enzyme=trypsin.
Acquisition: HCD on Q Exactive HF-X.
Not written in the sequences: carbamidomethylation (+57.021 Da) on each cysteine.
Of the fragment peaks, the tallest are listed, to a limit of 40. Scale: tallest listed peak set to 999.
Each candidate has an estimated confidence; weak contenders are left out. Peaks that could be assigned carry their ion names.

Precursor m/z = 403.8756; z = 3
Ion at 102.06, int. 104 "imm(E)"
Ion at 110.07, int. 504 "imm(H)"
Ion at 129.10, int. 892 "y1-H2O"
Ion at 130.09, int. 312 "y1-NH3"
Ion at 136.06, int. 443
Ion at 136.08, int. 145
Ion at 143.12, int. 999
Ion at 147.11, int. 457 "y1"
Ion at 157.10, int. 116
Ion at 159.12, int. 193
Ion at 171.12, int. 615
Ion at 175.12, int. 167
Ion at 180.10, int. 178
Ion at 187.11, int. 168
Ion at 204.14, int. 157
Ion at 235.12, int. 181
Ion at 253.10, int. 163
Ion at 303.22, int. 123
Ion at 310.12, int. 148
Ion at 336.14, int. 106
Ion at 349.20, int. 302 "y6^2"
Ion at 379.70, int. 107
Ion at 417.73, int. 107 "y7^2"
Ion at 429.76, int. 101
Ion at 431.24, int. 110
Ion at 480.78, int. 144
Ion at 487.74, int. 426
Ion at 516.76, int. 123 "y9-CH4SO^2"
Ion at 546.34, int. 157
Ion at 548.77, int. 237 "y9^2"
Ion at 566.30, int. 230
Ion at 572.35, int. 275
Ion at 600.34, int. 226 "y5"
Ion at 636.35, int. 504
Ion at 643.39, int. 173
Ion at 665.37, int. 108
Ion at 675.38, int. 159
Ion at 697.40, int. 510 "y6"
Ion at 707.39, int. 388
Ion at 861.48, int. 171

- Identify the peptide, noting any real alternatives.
  LM[Oxidation]DHPPENLK - 99%

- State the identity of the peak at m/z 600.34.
  The ion observed at m/z 600.34 is y5. It represents the last 5 residues (PENLK), charge 1+.